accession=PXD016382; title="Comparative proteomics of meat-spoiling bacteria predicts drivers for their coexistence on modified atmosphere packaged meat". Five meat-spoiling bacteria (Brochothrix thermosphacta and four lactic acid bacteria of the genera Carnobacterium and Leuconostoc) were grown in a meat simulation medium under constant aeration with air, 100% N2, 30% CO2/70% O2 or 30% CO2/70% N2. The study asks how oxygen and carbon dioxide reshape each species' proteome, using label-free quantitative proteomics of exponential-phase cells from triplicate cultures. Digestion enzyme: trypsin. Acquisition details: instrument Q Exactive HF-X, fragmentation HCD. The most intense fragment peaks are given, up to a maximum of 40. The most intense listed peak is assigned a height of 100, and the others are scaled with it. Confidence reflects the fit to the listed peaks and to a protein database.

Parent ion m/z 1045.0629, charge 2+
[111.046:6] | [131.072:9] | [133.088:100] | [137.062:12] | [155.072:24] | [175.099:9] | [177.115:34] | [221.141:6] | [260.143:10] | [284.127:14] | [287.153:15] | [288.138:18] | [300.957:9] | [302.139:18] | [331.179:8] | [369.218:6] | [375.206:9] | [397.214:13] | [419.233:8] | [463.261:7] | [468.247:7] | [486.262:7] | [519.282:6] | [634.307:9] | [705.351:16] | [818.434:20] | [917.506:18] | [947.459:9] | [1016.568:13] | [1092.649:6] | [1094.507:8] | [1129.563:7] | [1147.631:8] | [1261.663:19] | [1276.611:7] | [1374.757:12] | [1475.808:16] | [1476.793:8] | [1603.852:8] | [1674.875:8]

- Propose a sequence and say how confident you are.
  AETIAQTLNMVVLADDSGLK [0.99]

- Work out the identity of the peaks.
  284.13 b3-H2O, 302.14 b3, 397.21 b4-H2O, 468.25 b5-H2O, 486.26 b5, 519.28 y5, 634.31 y6, 705.35 y7, 818.43 y8, 917.51 y9, 1016.57 y10, 1147.63 y11, 1261.66 y12, 1374.76 y13, 1475.81 y14, 1603.85 y15, 1674.88 y16

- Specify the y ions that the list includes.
  y5, y6, y7, y8, y9, y10, y11, y12, y13, y14, y15 and y16.